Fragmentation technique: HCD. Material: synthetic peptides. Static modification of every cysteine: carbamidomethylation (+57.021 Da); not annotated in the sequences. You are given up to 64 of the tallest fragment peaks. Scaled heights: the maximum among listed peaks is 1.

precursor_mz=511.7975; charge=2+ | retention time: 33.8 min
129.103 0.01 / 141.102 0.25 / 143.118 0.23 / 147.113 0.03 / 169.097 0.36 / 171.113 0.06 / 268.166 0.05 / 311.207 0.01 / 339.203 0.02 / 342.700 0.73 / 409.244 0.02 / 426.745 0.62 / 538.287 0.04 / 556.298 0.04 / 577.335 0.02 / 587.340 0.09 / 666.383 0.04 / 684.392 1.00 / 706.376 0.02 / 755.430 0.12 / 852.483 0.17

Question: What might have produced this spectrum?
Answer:
  GLPAPPTLEK (99%)

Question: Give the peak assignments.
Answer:
684.392: y6
342.700: y6(2+)
426.745: y8(2+)
169.097: PA internal
141.102: PA-CO internal
143.118: a2
852.483: y8
755.430: y7
587.340: y5
171.113: b2
268.166: b3
538.287: PPTLE internal
666.383: y6-H2O
147.113: y1
577.335: PAPPTL internal
409.244: PPTL internal
339.203: b4
311.207: a4
129.103: y1-H2O

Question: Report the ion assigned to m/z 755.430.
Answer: That peak, m/z 755.430, is y7: the last 7 residues (APPTLEK), charge 1+.

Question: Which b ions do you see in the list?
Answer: b2, b3 and b4.

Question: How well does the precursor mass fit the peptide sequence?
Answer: The calculated value is m/z 511.7977, and the resulting error is -0.3 ppm.

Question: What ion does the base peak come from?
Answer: The ion at m/z 684.392 is y6, corresponding to the last 6 residues (PPTLEK), charge 1+.